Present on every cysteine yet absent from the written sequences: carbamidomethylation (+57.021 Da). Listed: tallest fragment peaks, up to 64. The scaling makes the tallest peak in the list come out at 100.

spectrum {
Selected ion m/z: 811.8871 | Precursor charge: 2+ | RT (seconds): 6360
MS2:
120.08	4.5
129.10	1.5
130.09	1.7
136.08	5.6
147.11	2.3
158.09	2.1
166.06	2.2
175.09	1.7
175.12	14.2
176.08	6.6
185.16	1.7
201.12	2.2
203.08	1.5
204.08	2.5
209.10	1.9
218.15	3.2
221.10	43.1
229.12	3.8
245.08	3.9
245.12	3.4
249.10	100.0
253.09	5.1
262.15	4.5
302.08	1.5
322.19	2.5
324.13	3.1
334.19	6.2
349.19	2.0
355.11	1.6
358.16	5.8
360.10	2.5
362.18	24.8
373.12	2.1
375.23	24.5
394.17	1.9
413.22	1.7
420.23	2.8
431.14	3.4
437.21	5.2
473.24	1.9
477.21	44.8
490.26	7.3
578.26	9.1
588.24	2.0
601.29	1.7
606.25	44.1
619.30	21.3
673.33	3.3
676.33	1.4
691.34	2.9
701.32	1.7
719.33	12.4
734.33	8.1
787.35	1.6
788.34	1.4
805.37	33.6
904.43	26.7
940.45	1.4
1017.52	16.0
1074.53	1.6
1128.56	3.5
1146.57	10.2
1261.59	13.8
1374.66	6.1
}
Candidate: [-17.0265]-QHLDELVADEDLSR
Certainty: 0.99
Not ruled out: none
Matched intensity: 87% | Cleavages seen: 12 of 13 | Organism: Proteus mirabilis | Measured neutral mass: 1621.760 Da | Residues the ladder does not order: Q1-H2
Assigned peaks: 158.09 y1-NH3, 175.12 y1, 201.12 int. LS, 221.10 a2, 229.12 int. LD, 245.08 int. DE, 245.12 y2-NH3, 249.10 b2, 262.15 y2, 334.19 a3, 358.16 int. LDE, 360.10 int. DED, 362.18 b3, 375.23 y3, 431.14 int. ADED, 473.24 y4-NH3, 477.21 b4, 490.26 y4, 578.26 a5, 588.24 b5-H2O, 601.29 y5-H2O, 606.25 b5, 619.30 y5, 691.34 a6, 701.32 b6-H2O, 719.33 b6, 734.33 y6, 787.35 y7-H2O, 788.34 y7-NH3, 805.37 y7, 904.43 y8, 1017.52 y9, 1128.56 y10-H2O, 1146.57 y10, 1261.59 y11, 1374.66 y12
Probably co-isolated: IAHDISAYSFVAMAK, 2+, precursor 812.41. Ions: 147.11 y1, 218.15 y2, 322.19 b3, 349.19 y3, 420.23 y4, 437.21 b4, 1074.53 y10

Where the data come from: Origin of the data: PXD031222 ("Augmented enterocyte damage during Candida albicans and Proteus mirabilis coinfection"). The study covers Candida albicans and Proteus mirabilis HI4320. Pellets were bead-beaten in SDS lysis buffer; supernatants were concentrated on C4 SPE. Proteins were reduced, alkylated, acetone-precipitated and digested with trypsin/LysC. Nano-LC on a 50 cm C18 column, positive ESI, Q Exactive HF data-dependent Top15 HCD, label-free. Experimental condition: strain: HI4320; medium: KBM cell culture medium; treatment: none (unconditioned medium); time: 5 h. Proteins were subjected to digestion with trypsin. The data come from Q Exactive HF.